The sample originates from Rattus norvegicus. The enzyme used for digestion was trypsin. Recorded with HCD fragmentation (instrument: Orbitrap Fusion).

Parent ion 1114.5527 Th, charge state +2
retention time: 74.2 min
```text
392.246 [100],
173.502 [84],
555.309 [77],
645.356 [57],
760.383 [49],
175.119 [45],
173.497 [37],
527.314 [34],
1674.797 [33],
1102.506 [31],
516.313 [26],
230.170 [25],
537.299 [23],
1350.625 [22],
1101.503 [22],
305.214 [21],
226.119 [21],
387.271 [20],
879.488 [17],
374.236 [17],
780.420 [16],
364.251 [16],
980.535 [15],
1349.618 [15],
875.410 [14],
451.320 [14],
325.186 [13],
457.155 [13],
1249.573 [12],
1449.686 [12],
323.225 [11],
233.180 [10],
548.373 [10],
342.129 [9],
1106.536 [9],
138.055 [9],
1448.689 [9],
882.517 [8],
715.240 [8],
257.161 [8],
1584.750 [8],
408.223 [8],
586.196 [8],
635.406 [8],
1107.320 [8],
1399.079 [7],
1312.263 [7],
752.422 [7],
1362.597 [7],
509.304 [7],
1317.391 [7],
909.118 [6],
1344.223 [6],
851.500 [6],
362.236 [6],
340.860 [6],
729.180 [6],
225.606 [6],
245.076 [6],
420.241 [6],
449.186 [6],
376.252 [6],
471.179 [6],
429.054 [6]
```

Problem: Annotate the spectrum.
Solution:
175.119  y1
226.119  int. PQ
245.076  int. ED
257.161  y2-NH3
305.214  cleaved tag
325.186  int. PQV
342.129  int. PED
364.251  a1
387.271  y3
392.246  b1
457.155  int. PEDD
516.313  y4
527.314  a2
537.299  b2-H2O
555.309  b2
586.196  int. PEDDE
645.356  y5
715.240  int. PEDDEE
752.422  a4
760.383  y6
780.420  b4
875.410  y7
879.488  b5
980.535  b6
1101.503  y9
1349.618  y11
1350.625  y11+i
1448.689  y12
1449.686  y12+i

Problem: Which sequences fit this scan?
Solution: [+304.2071]-SYPQVTFPEDDEEIVR, very high, 99%

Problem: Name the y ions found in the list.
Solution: y1, y3, y4, y5, y6, y7, y9, y11 and y12.